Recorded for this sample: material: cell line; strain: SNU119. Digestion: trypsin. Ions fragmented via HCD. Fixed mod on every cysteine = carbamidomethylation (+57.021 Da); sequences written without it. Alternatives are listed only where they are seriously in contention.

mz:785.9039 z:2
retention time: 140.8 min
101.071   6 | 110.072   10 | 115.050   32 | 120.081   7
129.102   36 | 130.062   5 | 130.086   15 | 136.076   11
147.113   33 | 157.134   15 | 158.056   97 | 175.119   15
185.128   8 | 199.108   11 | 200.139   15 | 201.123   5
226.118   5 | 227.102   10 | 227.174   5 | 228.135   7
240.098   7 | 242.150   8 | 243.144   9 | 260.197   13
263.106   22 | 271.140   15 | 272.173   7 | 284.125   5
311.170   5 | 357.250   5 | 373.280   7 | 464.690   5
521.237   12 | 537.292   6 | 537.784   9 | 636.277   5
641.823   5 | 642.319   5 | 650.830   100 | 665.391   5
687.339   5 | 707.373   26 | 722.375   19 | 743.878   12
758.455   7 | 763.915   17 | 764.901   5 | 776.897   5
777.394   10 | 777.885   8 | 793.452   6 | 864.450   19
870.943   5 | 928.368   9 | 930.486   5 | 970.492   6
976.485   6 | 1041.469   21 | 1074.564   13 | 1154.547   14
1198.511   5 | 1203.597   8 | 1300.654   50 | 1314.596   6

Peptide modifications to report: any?
Modified: yes (carbamylation on the N-terminus).

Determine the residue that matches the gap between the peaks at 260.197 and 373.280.
The gap equals 113.083 and corresponds to leucine or isoleucine (L/I), which has a residue mass of 113.084.

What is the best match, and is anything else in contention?
(carb)-NIPEGSHQYELLK, 0.90

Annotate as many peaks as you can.
immonium Q = 101.071, immonium H = 110.072, y1-H2O = 129.102, a1 = 130.062, y1-NH3 = 130.086, immonium Y = 136.076, y1 = 147.113, b1 = 158.056, internal PE-CO = 199.108, internal PE = 227.102, internal LL = 227.174, a2 = 243.144, y2 = 260.197, b2 = 271.140, internal PEG = 284.125, y3 = 373.280, y9^2 = 537.784, internal PEGSHQ = 636.277, y11-H2O^2 = 641.823, y11-NH3^2 = 642.319, y11^2 = 650.830, y5 = 665.391, y12^2 = 707.373, precursor-H2O^2 = 776.897, y6 = 793.452, y9 = 1074.564, b10 = 1198.511, y10 = 1203.597, y11 = 1300.654

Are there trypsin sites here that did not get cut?
No missed sites.